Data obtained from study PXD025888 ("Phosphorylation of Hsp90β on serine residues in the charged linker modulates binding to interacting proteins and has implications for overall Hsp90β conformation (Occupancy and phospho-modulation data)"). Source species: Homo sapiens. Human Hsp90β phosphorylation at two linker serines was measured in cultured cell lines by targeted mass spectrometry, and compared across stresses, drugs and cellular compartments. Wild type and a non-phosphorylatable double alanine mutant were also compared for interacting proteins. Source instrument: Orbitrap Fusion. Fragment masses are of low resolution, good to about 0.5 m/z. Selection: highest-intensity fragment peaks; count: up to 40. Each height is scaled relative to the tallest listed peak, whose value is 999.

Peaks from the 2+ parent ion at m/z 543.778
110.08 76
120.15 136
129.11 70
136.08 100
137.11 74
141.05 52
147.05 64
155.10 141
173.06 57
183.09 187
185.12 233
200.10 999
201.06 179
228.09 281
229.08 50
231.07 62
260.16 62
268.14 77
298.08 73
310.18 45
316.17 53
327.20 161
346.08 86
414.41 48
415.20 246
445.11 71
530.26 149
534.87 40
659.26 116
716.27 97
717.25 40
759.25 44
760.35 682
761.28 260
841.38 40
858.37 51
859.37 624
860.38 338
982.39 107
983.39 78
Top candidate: NLVTEDVMR(+10)
Probability correct: 99%
Cleavages seen: 7 of 8
From protein: Glucose-6-phosphate isomerase (GPI, P06744)
Protein positions: 58-66
Neutral mass: 1085.541 Da
Identified fragments: 200.10 -> a2; 760.35 -> y6; 859.37 -> y7; 860.38 -> y7 M+1; 228.09 -> b2; 761.28 -> y6 M+1; 415.20 -> y3; 185.12 -> y1; 327.20 -> b3; 530.26 -> y4; 659.26 -> y5; 298.08 -> y2-H2O; 316.17 -> y2; 310.18 -> b3-NH3; 534.87 -> parent-H2O++; 841.38 -> y7-H2O